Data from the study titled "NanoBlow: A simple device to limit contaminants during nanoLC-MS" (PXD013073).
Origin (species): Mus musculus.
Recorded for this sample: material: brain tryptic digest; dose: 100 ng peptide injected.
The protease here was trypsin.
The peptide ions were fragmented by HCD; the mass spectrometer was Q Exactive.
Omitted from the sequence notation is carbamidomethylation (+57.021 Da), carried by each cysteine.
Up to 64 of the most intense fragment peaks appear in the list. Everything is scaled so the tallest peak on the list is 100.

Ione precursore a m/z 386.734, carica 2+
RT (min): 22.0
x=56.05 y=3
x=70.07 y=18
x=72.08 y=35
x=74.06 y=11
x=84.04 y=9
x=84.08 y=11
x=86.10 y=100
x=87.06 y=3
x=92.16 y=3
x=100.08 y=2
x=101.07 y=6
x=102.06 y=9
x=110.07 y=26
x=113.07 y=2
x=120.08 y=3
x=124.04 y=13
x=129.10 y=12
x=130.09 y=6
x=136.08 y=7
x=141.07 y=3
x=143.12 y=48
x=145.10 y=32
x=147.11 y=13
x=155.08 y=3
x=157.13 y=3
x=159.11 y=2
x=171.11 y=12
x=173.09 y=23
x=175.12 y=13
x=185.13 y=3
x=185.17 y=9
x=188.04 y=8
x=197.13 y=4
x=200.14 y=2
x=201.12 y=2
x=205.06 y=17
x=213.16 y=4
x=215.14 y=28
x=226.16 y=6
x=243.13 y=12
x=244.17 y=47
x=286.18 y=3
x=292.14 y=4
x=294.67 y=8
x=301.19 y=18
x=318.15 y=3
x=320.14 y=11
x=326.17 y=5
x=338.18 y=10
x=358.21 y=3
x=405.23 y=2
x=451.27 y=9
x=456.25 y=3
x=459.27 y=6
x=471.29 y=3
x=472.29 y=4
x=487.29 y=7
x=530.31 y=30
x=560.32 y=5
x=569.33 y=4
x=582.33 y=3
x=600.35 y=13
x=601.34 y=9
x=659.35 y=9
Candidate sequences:
* TALVSPGK (prob. 95%)
Matched intensity: 40% | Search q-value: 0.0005 | Protein: G protein-regulated inducer of neurite outgrowth 1 (Gprin1, Q3UNH4) | Measured neutral mass: 771.453 Da | Order not shown by the fragments: T1-A2, V4-S5
Peak identities: 147.11 (y1), 301.19 (y3), 487.29 (y5), 173.09 (b2), 286.18 (b3), 569.33 (b6), 129.10 (y1-H2O), 130.09 (y1-NH3), 155.08 (b2-H2O), 74.06 (a1), 145.10 (a2), 70.07 (P immonium), 72.08 (V immonium), 84.08 (K-NH3 immonium), 86.10 (L/I immonium)